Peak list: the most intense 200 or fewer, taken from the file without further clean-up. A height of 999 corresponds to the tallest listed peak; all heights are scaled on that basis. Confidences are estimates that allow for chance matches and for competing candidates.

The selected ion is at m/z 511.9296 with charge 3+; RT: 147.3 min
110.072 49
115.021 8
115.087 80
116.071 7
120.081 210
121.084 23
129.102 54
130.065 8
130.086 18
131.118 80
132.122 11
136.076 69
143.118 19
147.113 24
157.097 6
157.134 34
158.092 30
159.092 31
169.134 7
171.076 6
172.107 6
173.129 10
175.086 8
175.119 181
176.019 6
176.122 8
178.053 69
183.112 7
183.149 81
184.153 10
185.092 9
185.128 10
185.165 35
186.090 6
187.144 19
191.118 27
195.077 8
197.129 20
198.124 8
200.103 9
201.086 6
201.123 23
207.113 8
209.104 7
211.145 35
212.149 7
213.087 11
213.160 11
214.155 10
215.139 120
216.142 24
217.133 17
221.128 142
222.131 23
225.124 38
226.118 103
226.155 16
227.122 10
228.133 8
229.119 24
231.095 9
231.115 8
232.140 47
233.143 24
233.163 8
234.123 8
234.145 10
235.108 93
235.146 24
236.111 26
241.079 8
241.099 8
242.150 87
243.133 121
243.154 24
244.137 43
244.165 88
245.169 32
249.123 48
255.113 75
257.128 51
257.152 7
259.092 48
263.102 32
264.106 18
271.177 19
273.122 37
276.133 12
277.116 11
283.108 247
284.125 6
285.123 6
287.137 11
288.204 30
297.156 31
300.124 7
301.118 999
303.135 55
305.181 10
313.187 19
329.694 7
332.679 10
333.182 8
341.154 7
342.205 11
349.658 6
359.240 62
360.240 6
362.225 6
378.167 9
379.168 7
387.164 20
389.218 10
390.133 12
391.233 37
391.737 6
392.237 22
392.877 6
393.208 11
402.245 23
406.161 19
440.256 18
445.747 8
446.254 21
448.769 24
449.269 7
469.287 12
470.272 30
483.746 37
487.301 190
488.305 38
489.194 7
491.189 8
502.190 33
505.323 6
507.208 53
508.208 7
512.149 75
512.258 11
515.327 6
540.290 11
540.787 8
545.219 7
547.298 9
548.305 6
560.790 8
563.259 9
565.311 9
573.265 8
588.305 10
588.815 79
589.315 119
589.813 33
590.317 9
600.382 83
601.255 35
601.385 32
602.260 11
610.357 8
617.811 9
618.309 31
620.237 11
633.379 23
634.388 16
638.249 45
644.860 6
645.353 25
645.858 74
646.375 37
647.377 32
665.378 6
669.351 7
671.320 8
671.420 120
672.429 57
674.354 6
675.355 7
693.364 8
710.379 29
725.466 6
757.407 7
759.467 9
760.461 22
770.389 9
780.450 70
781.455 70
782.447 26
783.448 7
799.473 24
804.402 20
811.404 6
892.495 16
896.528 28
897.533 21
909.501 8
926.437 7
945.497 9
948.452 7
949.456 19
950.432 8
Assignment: TFEEMPQAIQALR - 99%
Mods: none
Elemental formula: C67H108N18O21S
Calculated mass: 1532.7657 Da
Share of listed intensity explained: 25%
Bonds covered: 11 of 12
Precursor neutral mass: 1532.767 Da
Order not shown by the fragments: T1-F2
Ions assigned:
y1+	175.119
y2+	288.204
y3+	359.240
y4+	487.301
y5+	600.382
y6+	671.420
y7+	799.473
y8+	896.528
y8++	448.769
b2+	249.123
b3+	378.167
b4+	507.208
b5+	638.249
y1-NH3+	158.092
y2-NH3+	271.177
y4-H2O+	469.287
y4-NH3+	470.272
y7-NH3+	782.447
y8-NH3++	440.256
b2-H2O+	231.115
b4-H2O+	489.194
b5-H2O+	620.237
a2+	221.128
internal PQA	297.156
internal QAI	313.187
internal EEM	390.133
internal FEE	406.161
immonium F	120.081
immonium F isotope	121.084
y1+ isotope	176.122
a2+ isotope	222.131
y3+ isotope	360.240
y8++ isotope	449.269
y4+ isotope	488.305
b4+ isotope	508.208
y5+ isotope	601.385
y6+ isotope	672.429
y7-NH3+ isotope	783.448
y8+ isotope	897.533

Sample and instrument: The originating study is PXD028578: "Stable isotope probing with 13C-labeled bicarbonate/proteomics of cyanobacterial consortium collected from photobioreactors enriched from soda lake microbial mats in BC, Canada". Sample conditions: organism: cyanobacterial consortium (Candidatus Phormidium alkaliphilum with heterotrophic bacteria); material: cell pellet; treatment: 13C-bicarbonate (2% 13C); setting: stirred photobioreactor, 16:8 h light:dark. Digested with trypsin. For these measurements the instrument was Q Exactive and fragmentation was done by HCD.